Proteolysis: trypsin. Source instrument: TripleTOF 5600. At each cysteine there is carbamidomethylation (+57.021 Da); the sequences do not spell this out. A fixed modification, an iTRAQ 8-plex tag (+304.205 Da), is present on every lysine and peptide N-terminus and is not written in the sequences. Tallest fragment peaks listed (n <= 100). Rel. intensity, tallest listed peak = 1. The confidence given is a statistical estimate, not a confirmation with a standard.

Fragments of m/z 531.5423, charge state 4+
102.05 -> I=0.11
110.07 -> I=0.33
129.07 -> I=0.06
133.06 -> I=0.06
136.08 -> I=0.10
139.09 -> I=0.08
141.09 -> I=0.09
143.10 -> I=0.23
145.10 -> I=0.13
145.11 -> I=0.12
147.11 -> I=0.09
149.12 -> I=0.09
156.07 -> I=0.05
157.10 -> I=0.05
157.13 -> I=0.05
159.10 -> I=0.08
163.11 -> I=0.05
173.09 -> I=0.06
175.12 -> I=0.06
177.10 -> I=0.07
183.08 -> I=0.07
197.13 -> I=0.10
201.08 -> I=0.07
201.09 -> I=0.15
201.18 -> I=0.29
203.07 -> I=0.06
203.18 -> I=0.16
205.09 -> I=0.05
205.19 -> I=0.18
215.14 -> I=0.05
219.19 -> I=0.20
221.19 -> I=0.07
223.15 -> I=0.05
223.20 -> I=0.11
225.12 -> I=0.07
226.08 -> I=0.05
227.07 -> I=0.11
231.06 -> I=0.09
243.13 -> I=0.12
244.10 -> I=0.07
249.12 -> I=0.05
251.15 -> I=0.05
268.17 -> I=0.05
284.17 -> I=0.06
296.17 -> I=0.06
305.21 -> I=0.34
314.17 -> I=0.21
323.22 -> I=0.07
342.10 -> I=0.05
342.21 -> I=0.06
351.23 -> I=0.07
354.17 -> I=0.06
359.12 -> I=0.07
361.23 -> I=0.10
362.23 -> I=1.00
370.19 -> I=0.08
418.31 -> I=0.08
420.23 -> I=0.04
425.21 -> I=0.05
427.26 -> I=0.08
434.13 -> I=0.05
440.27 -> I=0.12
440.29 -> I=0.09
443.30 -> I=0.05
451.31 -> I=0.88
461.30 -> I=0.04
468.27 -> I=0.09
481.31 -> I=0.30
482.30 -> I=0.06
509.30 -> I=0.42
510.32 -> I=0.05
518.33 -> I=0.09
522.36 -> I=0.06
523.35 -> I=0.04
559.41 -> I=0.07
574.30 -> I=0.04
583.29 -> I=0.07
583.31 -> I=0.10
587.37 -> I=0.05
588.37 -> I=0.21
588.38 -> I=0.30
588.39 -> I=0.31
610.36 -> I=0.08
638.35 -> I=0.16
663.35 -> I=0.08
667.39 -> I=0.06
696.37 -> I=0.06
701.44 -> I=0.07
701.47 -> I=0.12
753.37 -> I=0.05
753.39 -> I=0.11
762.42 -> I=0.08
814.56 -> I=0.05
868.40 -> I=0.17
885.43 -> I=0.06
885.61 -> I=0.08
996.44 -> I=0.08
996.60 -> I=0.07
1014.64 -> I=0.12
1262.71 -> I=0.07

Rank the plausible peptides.
1) GFEDDQIEALLHK 99%

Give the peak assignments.
102.05 is E immonium, 110.07 is H immonium, 314.17 is int IEA, 351.23 is y(3) 2+, 362.23 is b(1), 427.26 is int IEAL, 443.30 is y(5) 2+, 451.31 is y(1), 481.31 is a(2), 509.30 is b(2), 588.38 is y(2), 610.36 is a(3), 638.35 is b(3), 701.47 is y(3), 753.37 is b(4), 868.40 is b(5), 996.60 is y(6)-H2O, 1014.64 is y(6)

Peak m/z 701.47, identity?
For m/z 701.47, the assignment is y(3): the last 3 residues (LHK), charge 1+.

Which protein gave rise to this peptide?
Pitrilysin metalloproteinase 1 (PITRM1, A0ABI7Z466), residues 417 to 429.

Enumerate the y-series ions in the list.
y1, y2, y3, y5 and y6.

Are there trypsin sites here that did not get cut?
Zero missed sites.